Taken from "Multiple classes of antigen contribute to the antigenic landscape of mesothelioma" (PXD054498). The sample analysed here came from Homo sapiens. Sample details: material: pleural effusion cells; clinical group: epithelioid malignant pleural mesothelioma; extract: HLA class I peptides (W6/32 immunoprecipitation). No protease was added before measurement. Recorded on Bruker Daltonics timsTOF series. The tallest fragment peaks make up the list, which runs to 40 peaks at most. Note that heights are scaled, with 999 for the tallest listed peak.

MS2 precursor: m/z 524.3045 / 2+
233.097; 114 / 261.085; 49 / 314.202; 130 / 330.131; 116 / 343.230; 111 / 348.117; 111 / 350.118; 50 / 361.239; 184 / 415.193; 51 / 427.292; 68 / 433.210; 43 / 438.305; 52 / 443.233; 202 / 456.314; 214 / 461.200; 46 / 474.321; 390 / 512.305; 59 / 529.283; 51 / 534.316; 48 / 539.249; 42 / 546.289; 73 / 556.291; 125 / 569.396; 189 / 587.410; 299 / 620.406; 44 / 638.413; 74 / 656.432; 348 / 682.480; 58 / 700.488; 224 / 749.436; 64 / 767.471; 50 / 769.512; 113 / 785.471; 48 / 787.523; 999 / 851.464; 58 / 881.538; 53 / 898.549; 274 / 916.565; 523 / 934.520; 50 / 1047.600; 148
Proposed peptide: MESLLLKTL, 99%
Bond coverage: 6 of 8
Protein match: HEAT repeat-containing protein 3 (HEATR3, Q7Z4Q2)
Protein's organism: Homo sapiens
Order not shown by the fragments: K7-L9
Identified fragments: 787.523 is y7, 916.565 is y8, 474.321 is y4, 587.410 is y5, 898.549 is y8-H2O, 700.488 is y6, 456.314 is y4-H2O, 569.396 is y5-H2O, 361.239 is y3, 1047.600 is prec, 314.202 is internal SLL, 769.512 is y7-H2O, 343.230 is y3-H2O, 348.117 is b3, 427.292 is internal SLLL, 682.480 is y6-H2O, 261.085 is b2, 461.200 is b4, 433.210 is a4